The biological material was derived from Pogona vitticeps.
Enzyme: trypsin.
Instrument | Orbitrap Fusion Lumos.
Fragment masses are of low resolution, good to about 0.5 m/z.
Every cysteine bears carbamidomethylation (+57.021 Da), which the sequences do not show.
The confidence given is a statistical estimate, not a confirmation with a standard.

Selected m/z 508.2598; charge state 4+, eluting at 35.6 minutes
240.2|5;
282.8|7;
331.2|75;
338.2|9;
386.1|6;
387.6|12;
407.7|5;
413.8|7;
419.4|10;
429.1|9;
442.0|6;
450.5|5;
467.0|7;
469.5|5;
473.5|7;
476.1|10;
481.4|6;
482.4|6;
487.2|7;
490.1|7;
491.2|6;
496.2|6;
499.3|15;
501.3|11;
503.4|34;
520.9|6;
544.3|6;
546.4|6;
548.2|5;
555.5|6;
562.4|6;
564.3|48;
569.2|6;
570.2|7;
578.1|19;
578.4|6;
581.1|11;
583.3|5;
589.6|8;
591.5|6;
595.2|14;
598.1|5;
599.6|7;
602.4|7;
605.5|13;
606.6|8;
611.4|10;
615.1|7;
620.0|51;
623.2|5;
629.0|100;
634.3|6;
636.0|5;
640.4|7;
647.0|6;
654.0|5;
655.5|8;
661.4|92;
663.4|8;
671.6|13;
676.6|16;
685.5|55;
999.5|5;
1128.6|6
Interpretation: KEKKPGEQDDTIPPEYR [confident]
Modifications: none | Elemental formula: C88H140N24O31 | Precursor mass error: -0.8 ppm | Intensity explained: 49% | Bond coverage: 7 of 16 | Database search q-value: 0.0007 | Protein match: Calpastatin (CAST, A0A6J0TK89) | Position in protein: 447-463
Labelled peaks:
240.2|5 b2-H2O;
282.8|7 ?;
331.2|75 y5 2+;
338.2|9 y2;
386.1|6 ?;
387.6|12 y6 2+;
407.7|5 ?;
413.8|7 ?;
419.4|10 ?;
429.1|9 ?;
442.0|6 ?;
450.5|5 ?;
467.0|7 ?;
469.5|5 ?;
473.5|7 ?;
476.1|10 ?;
481.4|6 ?;
482.4|6 ?;
487.2|7 ?;
490.1|7 ?;
491.2|6 ?;
496.2|6 ?;
499.3|15 ?;
501.3|11 ?;
503.4|34 ?;
520.9|6 b9 2+;
544.3|6 ?;
546.4|6 ?;
548.2|5 ?;
555.5|6 ?;
562.4|6 ?;
564.3|48 y4;
569.2|6 ?;
570.2|7 ?;
578.1|19 ?;
578.4|6 b10 2+;
581.1|11 ?;
583.3|5 ?;
589.6|8 ?;
591.5|6 ?;
595.2|14 ?;
598.1|5 ?;
599.6|7 ?;
602.4|7 ?;
605.5|13 ?;
606.6|8 ?;
611.4|10 b5;
615.1|7 ?;
620.0|51 ?;
623.2|5 ?;
629.0|100 b11 2+;
634.3|6 ?;
636.0|5 ?;
640.4|7 ?;
647.0|6 ?;
654.0|5 ?;
655.5|8 ?;
661.4|92 y5;
663.4|8 ?;
671.6|13 ?;
676.6|16 b12-H2O 2+;
685.5|55 b12 2+;
999.5|5 ?;
1128.6|6 ?